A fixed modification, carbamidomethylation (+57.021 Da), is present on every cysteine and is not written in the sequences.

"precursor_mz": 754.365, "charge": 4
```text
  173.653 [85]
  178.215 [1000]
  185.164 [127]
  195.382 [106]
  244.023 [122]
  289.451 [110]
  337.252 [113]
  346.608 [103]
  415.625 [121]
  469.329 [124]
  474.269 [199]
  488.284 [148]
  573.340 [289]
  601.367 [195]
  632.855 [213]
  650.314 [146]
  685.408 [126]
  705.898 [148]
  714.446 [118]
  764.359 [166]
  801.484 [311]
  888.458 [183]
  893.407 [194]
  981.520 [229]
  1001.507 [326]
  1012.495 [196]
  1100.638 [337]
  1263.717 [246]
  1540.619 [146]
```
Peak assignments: {"y4": 488.284, "y5": 601.367, "y6": 714.446, "y7": 801.484, "y9": 1100.638, "y10": 1263.717, "y11 2+": 705.898, "y16 2+": 981.520, "b6": 650.314, "b7": 764.359, "b8": 893.407}
Call: KYGETANECGEAFFFYGK(+114.04)SLLELAR
Assignment confidence: 0.90
Mods: a diglycine remnant of ubiquitin on K18; Molecular formula: C136H200N34O42S; Intensity explained: 38%; Bond coverage: 11 of 24; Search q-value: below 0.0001; Protein match: Nuclear autoantigenic sperm protein (NASP, P49321); Position in protein: 76-100; Neutral mass: 3013.431 Da; Stretches of unproven order: K1-A6, G10-F14, G17-K18, E22-R25

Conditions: Source organism: Homo sapiens. Recorded for this sample: strain: HEK293T; material: cells; extract: K-ε-GG ubiquitin remnant peptide enrichment. The peptides come from proteins digested with trypsin. Acquired on Orbitrap Fusion Lumos with HCD.